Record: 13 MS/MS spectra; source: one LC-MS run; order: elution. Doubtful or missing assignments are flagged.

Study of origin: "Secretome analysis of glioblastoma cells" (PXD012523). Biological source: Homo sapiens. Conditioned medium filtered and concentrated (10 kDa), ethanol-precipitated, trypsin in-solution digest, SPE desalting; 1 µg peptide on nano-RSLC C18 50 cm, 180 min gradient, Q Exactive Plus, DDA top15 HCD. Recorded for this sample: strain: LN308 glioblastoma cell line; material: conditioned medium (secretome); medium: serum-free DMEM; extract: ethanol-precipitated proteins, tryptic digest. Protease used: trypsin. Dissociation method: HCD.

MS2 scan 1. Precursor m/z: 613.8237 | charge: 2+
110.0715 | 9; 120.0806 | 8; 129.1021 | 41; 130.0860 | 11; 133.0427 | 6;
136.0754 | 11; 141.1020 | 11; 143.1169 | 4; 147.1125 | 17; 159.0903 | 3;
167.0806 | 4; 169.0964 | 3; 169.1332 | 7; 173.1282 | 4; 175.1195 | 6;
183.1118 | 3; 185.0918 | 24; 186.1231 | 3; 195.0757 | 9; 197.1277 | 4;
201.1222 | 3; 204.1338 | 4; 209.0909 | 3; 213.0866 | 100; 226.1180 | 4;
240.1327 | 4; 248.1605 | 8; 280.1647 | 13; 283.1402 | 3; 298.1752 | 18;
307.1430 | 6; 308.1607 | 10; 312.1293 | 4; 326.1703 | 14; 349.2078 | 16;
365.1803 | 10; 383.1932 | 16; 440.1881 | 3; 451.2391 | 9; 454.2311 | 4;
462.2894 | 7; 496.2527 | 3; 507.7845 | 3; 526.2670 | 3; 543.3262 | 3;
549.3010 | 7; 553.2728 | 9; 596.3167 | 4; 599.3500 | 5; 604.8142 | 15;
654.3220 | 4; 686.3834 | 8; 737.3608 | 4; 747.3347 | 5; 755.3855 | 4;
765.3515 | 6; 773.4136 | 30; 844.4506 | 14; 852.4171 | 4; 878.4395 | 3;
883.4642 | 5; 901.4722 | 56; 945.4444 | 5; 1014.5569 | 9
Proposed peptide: [Delta:H(2)C(2)]-EGLGASSHITTK
Match confidence: moderate
Fragment assignments:
110.0715 H immonium
129.1021 y1-H2O
130.0860 y1-NH3
147.1125 y1
185.0918 a2
195.0757 b2-H2O
213.0866 b2
248.1605 y2
298.1752 a3
308.1607 b3-H2O
312.1293 internal-SSH
326.1703 b3
349.2078 y3
365.1803 b4-H2O
383.1932 b4
451.2391 y9++
454.2311 b5
462.2894 y4
507.7845 y10++
599.3500 y5
604.8142 precursor-H2O++
686.3834 y6
737.3608 a8
747.3347 b8-H2O
765.3515 b8
773.4136 y7
844.4506 y8
878.4395 b9
883.4642 y9-H2O
901.4722 y9
1014.5569 y10

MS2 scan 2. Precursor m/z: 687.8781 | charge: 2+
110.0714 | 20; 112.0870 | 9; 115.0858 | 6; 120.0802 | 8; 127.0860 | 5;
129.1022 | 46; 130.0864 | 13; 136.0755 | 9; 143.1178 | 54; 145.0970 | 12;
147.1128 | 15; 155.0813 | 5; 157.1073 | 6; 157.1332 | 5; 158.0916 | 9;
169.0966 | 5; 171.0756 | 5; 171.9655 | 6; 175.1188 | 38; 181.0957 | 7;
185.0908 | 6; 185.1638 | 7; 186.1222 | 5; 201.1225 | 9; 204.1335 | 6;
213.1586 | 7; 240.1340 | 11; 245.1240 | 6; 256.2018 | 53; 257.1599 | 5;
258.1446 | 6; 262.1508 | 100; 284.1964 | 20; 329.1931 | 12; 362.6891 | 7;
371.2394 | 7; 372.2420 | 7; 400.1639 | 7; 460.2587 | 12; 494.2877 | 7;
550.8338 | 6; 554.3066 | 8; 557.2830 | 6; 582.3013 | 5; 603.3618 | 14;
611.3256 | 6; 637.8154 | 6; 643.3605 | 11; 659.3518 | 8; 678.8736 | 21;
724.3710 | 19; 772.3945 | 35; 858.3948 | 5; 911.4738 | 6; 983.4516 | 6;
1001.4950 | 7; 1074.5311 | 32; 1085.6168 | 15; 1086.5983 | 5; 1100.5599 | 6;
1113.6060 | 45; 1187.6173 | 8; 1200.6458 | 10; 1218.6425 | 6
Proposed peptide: [Carbamidomethyl]-IIYRPVAGGESR
Match confidence: very weak
Fragment assignments:
112.0870 R-NH3 immonium
136.0755 Y immonium
143.1178 a1
157.1073 y1-H2O
158.0916 y1-NH3
175.1188 y1
245.1240 y2-NH3
256.2018 a2
262.1508 y2
284.1964 b2
603.3618 b4
678.8736 precursor-H2O++
772.3945 y8
911.4738 y9-NH3
1074.5311 y10-NH3
1085.6168 a10
1113.6060 b10
1187.6173 y11-NH3
1200.6458 b11

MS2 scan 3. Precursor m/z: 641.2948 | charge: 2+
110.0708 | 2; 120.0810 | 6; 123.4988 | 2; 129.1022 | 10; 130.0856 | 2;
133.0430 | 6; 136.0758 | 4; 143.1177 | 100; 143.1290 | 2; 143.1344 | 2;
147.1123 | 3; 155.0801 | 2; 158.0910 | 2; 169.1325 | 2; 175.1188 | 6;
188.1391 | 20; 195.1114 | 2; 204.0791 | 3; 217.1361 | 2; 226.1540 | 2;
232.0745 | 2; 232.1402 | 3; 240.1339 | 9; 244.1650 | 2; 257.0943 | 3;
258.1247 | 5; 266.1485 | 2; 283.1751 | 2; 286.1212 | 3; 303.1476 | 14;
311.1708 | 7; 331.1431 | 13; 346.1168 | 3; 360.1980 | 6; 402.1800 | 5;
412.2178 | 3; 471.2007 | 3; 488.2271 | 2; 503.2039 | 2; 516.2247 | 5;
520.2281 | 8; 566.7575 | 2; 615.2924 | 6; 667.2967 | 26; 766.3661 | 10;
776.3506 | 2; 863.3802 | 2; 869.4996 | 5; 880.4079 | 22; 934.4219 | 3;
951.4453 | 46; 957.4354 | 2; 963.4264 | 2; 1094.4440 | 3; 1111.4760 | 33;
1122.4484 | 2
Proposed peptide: [Carbamidomethyl]-IC[Carbamidomethyl]ANVFC[Carbamidomethyl]GAGR
Match confidence: strong
Modified residues: carbamidomethylation on the N-terminus, carbamidomethylation on C2 and carbamidomethylation on C7
Monoisotopic mass: 1280.5754 Da
Precursor error: -0.3 ppm
Bond coverage: 9 of 10
From protein: Follistatin-related protein 1 (FSTL1, Q12841)
Residues: 30-40
Taxon: Homo sapiens
Fragment assignments:
120.0810 F immonium
133.0430 C(cam) immonium
143.1177 a1
158.0910 y1-NH3
175.1188 y1
204.0791 internal-C[Carbamidomethyl]A-CO
232.0745 internal-C[Carbamidomethyl]A
232.1402 y2
303.1476 a2
331.1431 b2
346.1168 internal-C[Carbamidomethyl]AN
360.1980 y4
402.1800 b3
488.2271 a4
503.2039 y5-NH3
516.2247 b4
520.2281 y5
615.2924 b5
667.2967 y6
766.3661 y7
863.3802 y8-NH3
880.4079 y8
934.4219 y9-NH3
951.4453 y9
1094.4440 y10-NH3
1111.4760 y10

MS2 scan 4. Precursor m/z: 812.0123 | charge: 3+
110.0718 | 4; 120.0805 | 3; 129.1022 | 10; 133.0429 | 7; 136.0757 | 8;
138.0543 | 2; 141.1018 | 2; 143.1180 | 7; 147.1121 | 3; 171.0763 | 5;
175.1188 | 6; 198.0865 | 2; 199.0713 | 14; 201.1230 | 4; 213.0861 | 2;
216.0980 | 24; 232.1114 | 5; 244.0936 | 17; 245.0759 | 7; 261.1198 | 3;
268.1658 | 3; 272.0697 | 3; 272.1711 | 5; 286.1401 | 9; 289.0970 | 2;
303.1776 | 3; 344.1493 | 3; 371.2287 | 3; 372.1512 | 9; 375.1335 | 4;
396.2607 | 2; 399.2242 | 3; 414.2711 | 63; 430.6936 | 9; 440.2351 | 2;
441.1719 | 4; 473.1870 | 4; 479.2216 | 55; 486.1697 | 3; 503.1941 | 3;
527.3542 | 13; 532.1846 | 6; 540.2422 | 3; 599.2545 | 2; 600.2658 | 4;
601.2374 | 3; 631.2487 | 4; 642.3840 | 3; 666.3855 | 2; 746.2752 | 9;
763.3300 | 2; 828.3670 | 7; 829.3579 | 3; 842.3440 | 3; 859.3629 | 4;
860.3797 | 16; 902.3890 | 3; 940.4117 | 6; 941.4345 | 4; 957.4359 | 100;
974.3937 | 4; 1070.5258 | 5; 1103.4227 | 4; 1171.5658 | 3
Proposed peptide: [Carbamidomethyl]-GEQC[Carbamidomethyl]VDIDEC[Carbamidomethyl]TIPPYC[Carbamidomethyl]HQR
Match confidence: moderate
Fragment assignments:
110.0718 H immonium
133.0429 C(cam) immonium
136.0757 Y immonium
175.1188 y1
216.0980 a2
244.0936 b2
245.0759 internal-DE
289.0970 internal-QC[Carbamidomethyl]
303.1776 y2
372.1512 b3
375.1335 internal-C[Carbamidomethyl]VD
430.6936 y6++
440.2351 y3
473.1870 internal-DIDE
479.2216 y7++
503.1941 internal-QC[Carbamidomethyl]VD
532.1846 b4
600.2658 y4
631.2487 b5
746.2752 b6
763.3300 y5
842.3440 b7-NH3
859.3629 b7
860.3797 y6
902.3890 y14++
940.4117 y7-NH3
957.4359 y7
974.3937 b8
1070.5258 y8
1103.4227 b9
1171.5658 y9

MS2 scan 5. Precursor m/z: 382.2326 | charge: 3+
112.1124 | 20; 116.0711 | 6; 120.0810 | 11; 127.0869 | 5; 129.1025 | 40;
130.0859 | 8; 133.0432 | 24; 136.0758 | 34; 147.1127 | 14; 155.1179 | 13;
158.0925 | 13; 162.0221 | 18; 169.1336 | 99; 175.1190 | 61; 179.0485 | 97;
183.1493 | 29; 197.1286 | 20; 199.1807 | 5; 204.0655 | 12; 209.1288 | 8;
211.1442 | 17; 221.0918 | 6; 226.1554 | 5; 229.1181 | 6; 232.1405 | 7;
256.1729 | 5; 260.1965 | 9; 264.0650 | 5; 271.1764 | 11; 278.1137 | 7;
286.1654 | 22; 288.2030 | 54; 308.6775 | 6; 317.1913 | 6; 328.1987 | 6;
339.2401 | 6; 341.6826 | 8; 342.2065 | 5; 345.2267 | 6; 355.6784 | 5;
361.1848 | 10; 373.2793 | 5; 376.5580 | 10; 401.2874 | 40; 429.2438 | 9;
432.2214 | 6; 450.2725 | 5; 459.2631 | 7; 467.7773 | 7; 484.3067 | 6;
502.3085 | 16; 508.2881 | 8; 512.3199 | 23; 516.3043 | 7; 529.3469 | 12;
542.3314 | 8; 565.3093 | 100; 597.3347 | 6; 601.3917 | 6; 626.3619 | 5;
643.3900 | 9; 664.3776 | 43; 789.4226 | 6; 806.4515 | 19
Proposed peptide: [Delta:H(2)C(2)]-LAKYNQLLR
Match confidence: moderate
Fragment assignments:
112.1124 a1
136.0758 Y immonium
158.0925 y1-NH3
175.1190 y1
183.1493 a2
211.1442 b2
271.1764 y2-NH3
288.2030 y2
308.6775 b5++
339.2401 b3
376.5580 precursor-NH3+++
401.2874 y3
429.2438 b7++
459.2631 y7-NH3++
467.7773 y7++
512.3199 y4-NH3
529.3469 y4
626.3619 y5-NH3
643.3900 y5
789.4226 y6-NH3
806.4515 y6

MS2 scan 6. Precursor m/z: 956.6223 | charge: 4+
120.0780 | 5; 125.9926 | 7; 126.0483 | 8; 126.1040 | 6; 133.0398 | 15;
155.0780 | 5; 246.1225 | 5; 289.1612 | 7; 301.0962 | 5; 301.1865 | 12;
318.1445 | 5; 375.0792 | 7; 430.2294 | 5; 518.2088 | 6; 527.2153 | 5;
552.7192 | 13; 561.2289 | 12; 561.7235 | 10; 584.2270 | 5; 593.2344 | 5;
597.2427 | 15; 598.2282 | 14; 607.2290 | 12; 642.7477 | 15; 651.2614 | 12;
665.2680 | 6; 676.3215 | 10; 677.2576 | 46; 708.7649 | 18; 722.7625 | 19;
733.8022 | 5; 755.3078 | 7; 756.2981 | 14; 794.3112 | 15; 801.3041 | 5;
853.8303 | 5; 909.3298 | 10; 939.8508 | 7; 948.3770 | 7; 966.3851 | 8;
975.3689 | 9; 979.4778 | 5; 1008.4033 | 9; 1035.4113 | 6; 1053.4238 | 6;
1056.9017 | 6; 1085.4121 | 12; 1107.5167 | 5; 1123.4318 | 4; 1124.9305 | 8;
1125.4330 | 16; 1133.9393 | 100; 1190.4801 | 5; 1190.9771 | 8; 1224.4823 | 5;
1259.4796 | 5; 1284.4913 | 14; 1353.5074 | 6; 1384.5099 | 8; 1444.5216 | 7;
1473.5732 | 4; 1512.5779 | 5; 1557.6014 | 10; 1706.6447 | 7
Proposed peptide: C[Pyro-carbamidomethyl]VHHGGSTFSC[Carbamidomethyl]AC[Carbamidomethyl]LPGYAGDGHQC[Carbamidomethyl]TDVDEC[Carbamidomethyl]SENR
Match confidence: moderate
Fragment assignments:
120.0780 F immonium
289.1612 y2
318.1445 internal-PGY
518.2088 b10-H2O++
527.2153 b10++
561.2289 internal-PGYAGD
598.2282 b11-H2O++
607.2290 b11++
642.7477 b12++
665.2680 y5
722.7625 b13++
756.2981 y20+++
794.3112 y6
801.3041 b8-H2O
853.8303 y14++
909.3298 y7
939.8508 y16++
948.3770 b9-H2O
966.3851 b9
975.3689 y17++
1008.4033 y8
1035.4113 b10-H2O
1053.4238 b10
1056.9017 y18++
1085.4121 y19++
1123.4318 y9
1124.9305 y20-H2O++
1125.4330 y20-NH3++
1133.9393 y20++
1190.4801 y21++
1190.9771 y21++ isotope
1224.4823 y10
1284.4913 b12
1384.5099 y11
1444.5216 b13
1512.5779 y12
1557.6014 b14
1706.6447 y14

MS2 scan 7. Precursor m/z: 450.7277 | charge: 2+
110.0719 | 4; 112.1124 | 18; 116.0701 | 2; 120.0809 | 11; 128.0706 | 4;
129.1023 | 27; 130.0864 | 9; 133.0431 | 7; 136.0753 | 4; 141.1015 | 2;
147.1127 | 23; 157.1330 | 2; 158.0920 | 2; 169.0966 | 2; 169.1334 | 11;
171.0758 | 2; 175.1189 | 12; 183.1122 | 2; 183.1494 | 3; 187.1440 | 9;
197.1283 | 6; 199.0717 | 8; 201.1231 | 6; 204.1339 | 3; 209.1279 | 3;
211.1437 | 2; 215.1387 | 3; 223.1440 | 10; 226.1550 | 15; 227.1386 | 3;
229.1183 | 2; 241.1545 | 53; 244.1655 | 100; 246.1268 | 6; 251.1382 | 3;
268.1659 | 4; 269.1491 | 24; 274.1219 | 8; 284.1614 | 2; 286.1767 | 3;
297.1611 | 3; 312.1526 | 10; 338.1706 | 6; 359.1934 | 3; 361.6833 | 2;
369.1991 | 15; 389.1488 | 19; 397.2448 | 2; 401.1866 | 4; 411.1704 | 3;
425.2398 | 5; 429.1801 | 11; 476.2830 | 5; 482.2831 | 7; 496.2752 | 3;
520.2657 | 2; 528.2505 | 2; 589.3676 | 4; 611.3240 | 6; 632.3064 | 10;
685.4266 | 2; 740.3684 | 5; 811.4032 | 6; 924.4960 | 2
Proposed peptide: [Delta:H(2)C(2)]-ELC[Carbamidomethyl]LDPK
Match confidence: strong
Modified residues: an acetaldehyde adduct on the N-terminus and carbamidomethylation on C3
Monoisotopic mass: 899.4423 Da
Precursor error: -1.6 ppm
Bond coverage: 5 of 6
From protein: Interleukin-8 (CXCL8, P10145)
Residues: 75-81
Taxon: Homo sapiens
Fragment assignments:
128.0706 a1
129.1023 y1-H2O
130.0864 y1-NH3
133.0431 C(cam) immonium
147.1127 y1
201.1231 internal-LD-CO
226.1550 y2-H2O
227.1386 y2-NH3
229.1183 internal-LD
241.1545 a2
244.1655 y2
246.1268 internal-LC[Carbamidomethyl]-CO
251.1382 b2-H2O
269.1491 b2
274.1219 internal-LC[Carbamidomethyl]
359.1934 y3
389.1488 internal-C[Carbamidomethyl]LD
401.1866 a3
411.1704 b3-H2O
429.1801 b3
632.3064 y5

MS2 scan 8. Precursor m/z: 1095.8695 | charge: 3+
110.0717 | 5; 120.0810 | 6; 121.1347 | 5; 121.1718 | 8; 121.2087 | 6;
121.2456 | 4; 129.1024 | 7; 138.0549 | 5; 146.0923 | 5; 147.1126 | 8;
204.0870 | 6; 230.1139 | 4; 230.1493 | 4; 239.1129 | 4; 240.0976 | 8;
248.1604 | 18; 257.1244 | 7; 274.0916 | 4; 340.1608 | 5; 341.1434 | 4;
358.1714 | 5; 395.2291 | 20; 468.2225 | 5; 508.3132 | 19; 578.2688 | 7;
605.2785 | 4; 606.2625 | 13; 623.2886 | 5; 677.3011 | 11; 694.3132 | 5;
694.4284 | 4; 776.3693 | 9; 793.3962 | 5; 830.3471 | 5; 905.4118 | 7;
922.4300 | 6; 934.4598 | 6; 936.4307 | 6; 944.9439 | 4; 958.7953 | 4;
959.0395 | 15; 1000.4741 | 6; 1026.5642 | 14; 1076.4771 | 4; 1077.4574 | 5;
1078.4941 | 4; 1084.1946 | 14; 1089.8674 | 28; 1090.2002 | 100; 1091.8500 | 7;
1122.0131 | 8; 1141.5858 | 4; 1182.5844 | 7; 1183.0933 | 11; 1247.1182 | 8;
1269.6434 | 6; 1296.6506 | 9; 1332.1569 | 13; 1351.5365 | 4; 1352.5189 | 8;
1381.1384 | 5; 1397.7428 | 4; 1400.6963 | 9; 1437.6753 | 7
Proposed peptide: QQTQHAVEGDC[Carbamidomethyl]DIH[Carbamidomethyl]VLKQDGQFSVLFTK
Match confidence: moderate
Fragment assignments:
110.0717 H immonium
120.0810 F immonium
129.1024 y1-H2O
147.1126 y1
230.1139 internal-QT
230.1493 y2-H2O
239.1129 b2-H2O
240.0976 b2-NH3
248.1604 y2
257.1244 b2
340.1608 b3-H2O
341.1434 b3-NH3
358.1714 b3
395.2291 y3
468.2225 b4-H2O
508.3132 y4
605.2785 b5-H2O
606.2625 b5-NH3
623.2886 b5
677.3011 b6-NH3
776.3693 b7-NH3
793.3962 b7
830.3471 b14-NH3++
905.4118 b8-NH3
922.4300 b8
936.4307 b16-NH3++
944.9439 b16++
959.0395 y16++
1000.4741 b17-NH3++
1026.5642 y9
1076.4771 b10-H2O
1077.4574 b10-NH3
1089.8674 precursor-H2O+++
1090.2002 precursor-NH3+++
1122.0131 b19-NH3++
1141.5858 y10
1182.5844 y20++
1183.0933 y20++ isotope
1247.1182 y21++
1269.6434 y11
1296.6506 y22++
1332.1569 y23++
1351.5365 b12-H2O
1352.5189 b12-NH3
1381.1384 b24-NH3++
1397.7428 y12
1400.6963 y24++
1437.6753 b25-NH3++

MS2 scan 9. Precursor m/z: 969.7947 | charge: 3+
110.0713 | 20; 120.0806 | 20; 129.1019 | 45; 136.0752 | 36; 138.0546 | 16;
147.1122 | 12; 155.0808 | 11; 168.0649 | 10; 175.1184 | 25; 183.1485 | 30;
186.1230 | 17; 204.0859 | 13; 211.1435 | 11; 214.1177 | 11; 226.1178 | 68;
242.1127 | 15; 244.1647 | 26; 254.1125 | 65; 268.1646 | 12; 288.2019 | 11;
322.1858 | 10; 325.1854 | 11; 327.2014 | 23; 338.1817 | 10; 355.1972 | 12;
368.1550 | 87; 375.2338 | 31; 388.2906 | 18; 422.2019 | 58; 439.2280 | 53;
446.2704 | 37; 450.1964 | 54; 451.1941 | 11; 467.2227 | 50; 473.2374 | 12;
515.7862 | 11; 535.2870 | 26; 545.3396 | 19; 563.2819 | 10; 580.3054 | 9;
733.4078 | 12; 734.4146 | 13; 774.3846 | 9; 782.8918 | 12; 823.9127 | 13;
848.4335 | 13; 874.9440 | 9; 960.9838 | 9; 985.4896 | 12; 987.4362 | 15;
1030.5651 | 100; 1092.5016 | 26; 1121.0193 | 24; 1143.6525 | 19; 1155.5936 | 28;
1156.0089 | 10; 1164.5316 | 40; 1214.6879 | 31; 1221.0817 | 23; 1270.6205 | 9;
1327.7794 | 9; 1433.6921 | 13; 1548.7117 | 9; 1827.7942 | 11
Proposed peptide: N[Ammonia-loss]GVNVISGPIFDYDYDGLHDTEDKIK
Match confidence: moderate
Fragment assignments:
110.0713 H immonium
120.0806 F immonium
129.1019 y1-H2O
136.0752 Y immonium
147.1122 y1
155.0808 internal-GP
183.1485 internal-PI-CO
186.1230 internal-VN-CO
211.1435 internal-PI
214.1177 internal-VN
226.1178 a3
242.1127 internal-SGP
254.1125 b3
268.1646 internal-GPI
327.2014 internal-NVI
355.1972 internal-ISGP
368.1550 b4
388.2906 y3
439.2280 a5
450.1964 b5-NH3
467.2227 b5
473.2374 internal-PIFD
563.2819 b6-NH3
580.3054 b6
733.4078 y6
848.4335 y7
985.4896 y8
987.4362 y16++
1092.5016 y18++
1121.0193 y19++
1155.5936 y10
1156.0089 y20-NH3++
1164.5316 y20++
1221.0817 y21++
1270.6205 y11
1433.6921 y12
1548.7117 y13

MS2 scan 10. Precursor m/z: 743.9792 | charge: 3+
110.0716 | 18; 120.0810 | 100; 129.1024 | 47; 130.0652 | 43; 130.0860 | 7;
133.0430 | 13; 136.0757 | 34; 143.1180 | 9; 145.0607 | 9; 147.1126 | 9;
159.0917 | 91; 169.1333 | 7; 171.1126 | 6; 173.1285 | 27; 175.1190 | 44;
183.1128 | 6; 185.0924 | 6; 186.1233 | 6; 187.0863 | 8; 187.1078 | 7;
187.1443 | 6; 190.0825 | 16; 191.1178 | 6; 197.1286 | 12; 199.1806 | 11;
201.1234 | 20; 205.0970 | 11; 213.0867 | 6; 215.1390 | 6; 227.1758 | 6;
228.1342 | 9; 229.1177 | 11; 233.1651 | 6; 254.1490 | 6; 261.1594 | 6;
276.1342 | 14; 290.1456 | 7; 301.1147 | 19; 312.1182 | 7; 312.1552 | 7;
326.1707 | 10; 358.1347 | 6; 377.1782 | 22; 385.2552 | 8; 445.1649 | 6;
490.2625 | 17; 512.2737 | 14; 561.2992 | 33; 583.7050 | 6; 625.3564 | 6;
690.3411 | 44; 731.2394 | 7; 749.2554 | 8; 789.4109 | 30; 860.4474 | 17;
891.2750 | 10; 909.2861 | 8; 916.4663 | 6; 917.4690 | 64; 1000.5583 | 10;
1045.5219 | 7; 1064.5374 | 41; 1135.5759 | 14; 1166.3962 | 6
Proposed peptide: [Carbamidomethyl]-DQGSC[Carbamidomethyl]GSC[Carbamidomethyl]WAFGAVEAISDR
Match confidence: weak
Alternative assignments: D[Carbamidomethyl]QGSC[Carbamidomethyl]GSC[Carbamidomethyl]WAFGAVEAISDR - very weak
Fragment assignments for the first candidate:
120.0810 F immonium
133.0430 C(cam) immonium
143.1180 internal-AV-CO
145.0607 a1
159.0917 W immonium
171.1126 internal-AV
173.1285 internal-IS-CO
175.1190 y1
183.1128 internal-IS-H2O
201.1234 internal-IS
205.0970 internal-FG
228.1342 internal-GAV
229.1177 internal-VE
276.1342 internal-AFG
290.1456 y2
301.1147 b2
358.1347 b3
377.1782 y3
445.1649 b4
490.2625 y4
561.2992 y5
690.3411 y6
731.2394 b7-H2O
749.2554 b7
789.4109 y7
860.4474 y8
891.2750 b8-H2O
909.2861 b8
917.4690 y9
1064.5374 y10
1135.5759 y11
1166.3962 b10

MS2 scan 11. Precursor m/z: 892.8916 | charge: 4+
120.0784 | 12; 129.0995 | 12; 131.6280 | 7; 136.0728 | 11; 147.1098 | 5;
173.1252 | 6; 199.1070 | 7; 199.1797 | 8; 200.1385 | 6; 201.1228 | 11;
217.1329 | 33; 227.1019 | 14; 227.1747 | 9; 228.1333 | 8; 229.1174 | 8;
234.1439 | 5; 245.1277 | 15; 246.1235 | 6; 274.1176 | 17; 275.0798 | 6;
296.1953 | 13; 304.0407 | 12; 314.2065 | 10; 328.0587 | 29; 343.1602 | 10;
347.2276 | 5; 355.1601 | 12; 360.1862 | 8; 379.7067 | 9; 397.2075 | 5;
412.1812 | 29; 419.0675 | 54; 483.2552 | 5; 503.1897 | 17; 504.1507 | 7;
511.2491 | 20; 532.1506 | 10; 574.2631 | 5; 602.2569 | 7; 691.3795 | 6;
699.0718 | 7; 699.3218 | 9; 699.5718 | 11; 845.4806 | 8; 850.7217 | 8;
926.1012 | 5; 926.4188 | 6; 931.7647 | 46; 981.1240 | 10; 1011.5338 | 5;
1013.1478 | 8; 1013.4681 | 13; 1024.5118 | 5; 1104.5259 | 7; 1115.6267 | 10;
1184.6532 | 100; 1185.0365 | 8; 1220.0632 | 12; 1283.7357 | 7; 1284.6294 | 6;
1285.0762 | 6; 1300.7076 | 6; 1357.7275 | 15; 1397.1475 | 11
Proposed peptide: C[Pyro-carbamidomethyl]C[Carbamidomethyl]DLPFPEQAC[Carbamidomethyl]C[Carbamidomethyl]AEEEKLTFINDLC[Carbamidomethyl]GPRR
Match confidence: weak
Fragment assignments:
120.0784 F immonium
304.0407 b2
343.1602 internal-IND
355.1601 internal-PEQ
379.7067 y6++
419.0675 b3
503.1897 internal-NDLC[Carbamidomethyl]
532.1506 b4
931.7647 y23+++
1024.5118 y17++
1104.5259 y18++
1220.0632 y20++
1397.1475 y23++

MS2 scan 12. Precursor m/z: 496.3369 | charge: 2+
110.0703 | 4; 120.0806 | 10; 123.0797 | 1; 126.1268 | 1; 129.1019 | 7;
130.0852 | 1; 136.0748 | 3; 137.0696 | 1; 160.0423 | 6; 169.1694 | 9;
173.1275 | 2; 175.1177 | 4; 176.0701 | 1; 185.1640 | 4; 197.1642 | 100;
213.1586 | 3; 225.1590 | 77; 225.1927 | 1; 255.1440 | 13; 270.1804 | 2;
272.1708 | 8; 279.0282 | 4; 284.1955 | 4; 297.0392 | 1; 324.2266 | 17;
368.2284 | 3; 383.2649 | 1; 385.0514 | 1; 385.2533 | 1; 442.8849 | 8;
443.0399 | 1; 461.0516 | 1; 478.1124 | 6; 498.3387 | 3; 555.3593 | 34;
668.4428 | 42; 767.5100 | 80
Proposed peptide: [Delta:H(2)C(2)]-VVVLGLLPR
Match confidence: strong
Modified residues: an acetaldehyde adduct on the N-terminus
Monoisotopic mass: 990.6590 Da
Precursor error: +0.3 ppm
Bond coverage: 7 of 8
From protein: Platelet-activating factor acetylhydrolase IB subunit alpha1 (PAFAH1B3, Q15102)
Residues: 133-141
Taxon: Homo sapiens
Fragment assignments:
175.1177 y1
185.1640 internal-VL-CO
197.1642 a2
213.1586 internal-VL
225.1590 b2
255.1440 y2-NH3
270.1804 internal-VLG
272.1708 y2
284.1955 internal-LGL
324.2266 b3
368.2284 y3-NH3
383.2649 internal-VLGL
385.2533 y3
498.3387 y4
555.3593 y5
668.4428 y6
767.5100 y7

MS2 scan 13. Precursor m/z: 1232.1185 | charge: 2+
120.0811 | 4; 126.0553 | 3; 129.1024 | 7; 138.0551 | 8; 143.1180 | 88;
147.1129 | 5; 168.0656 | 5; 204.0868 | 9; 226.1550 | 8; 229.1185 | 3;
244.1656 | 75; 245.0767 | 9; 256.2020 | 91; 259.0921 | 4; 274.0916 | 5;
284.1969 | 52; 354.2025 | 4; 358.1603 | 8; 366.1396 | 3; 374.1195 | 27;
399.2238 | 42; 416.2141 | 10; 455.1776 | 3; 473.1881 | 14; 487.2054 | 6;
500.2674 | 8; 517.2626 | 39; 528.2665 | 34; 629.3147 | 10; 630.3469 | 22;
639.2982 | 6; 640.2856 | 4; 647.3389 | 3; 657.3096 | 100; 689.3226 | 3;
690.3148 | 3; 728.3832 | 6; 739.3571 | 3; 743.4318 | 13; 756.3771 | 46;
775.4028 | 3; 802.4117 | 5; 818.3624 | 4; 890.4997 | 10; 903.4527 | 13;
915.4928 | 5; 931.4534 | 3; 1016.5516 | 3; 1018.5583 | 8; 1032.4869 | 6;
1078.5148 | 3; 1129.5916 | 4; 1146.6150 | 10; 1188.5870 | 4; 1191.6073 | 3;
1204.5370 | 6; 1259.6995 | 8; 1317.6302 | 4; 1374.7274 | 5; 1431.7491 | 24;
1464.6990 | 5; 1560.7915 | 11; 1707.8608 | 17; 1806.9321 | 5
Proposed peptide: [Carbamidomethyl]-ILDEEVFEGDIQQFLITGDPK
Match confidence: moderate
Fragment assignments:
120.0811 F immonium
129.1024 y1-H2O
143.1180 a1
147.1129 y1
226.1550 y2-H2O
229.1185 internal-LD
244.1656 y2
245.0767 internal-DE
256.2020 a2
259.0921 internal-EE
284.1969 b2
358.1603 internal-LDE
374.1195 internal-DEE
399.2238 b3
416.2141 y4
473.1881 internal-DEEV
487.2054 internal-LDEE
517.2626 y5
528.2665 b4
629.3147 a5
630.3469 y6
639.2982 b5-H2O
657.3096 b5
728.3832 a6
743.4318 y7
756.3771 b6
890.4997 y8
903.4527 b7
1018.5583 y9
1032.4869 b8
1129.5916 y10-NH3
1146.6150 y10
1204.5370 b10
1259.6995 y11
1317.6302 b11
1374.7274 y12
1431.7491 y13
1560.7915 y14
1707.8608 y15
1806.9321 y16